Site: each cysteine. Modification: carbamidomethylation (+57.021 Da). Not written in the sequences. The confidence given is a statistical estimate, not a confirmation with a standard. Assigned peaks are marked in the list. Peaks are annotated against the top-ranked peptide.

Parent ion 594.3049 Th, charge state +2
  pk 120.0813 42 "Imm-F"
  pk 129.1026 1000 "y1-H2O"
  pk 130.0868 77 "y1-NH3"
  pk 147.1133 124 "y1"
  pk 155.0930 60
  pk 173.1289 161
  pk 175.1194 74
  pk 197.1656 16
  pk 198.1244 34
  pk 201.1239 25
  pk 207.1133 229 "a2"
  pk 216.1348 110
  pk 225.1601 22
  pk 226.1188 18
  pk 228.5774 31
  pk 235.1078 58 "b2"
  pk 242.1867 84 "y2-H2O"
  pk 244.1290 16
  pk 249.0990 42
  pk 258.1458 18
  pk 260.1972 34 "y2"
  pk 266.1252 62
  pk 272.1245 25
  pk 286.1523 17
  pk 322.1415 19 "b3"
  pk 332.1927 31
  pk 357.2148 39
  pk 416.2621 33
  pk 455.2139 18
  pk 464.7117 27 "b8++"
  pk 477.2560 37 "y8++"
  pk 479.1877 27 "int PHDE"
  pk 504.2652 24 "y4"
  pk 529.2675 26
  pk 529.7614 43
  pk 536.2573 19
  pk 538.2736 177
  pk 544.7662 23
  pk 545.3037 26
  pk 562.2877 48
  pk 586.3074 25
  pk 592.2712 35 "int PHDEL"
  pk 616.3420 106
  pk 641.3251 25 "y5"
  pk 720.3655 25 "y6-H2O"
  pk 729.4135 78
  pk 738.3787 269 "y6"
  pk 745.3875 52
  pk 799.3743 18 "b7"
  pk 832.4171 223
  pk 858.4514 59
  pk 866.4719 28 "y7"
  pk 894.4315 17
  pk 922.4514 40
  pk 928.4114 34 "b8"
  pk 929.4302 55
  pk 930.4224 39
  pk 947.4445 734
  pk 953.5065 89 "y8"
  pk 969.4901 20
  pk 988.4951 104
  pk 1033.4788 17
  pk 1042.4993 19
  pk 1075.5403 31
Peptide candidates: {"SFSKPHDELK": "very strong"}
Mass error: -2.5 ppm
Matched intensity: 45%
Cleavages seen: 8 of 9
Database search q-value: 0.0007
From protein: CDK5 regulatory subunit-associated protein 2 (CDK5RAP2, Q96SN8)
Position in protein: 841-850
Species: Homo sapiens
Precursor neutral mass: 1186.595 Da
Cleavage: one end was not made by the enzyme
Residues whose order the peaks leave open: S1-F2

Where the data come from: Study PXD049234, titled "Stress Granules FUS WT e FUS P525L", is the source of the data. Organism of origin: Homo sapiens. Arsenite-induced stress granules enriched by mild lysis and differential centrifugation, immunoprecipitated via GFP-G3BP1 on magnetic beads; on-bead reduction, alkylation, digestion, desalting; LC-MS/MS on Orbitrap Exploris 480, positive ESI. Conditions of this sample: material: stress granule immunoprecipitate; genotype: FUS wild type; treatment: anti-GFP pull-down (GFP-G3BP1); stress: sodium arsenite 0.5 mM. Enzymatic digestion was performed using trypsin. Spectra were acquired by HCD fragmentation; the instrument was Orbitrap Exploris 480.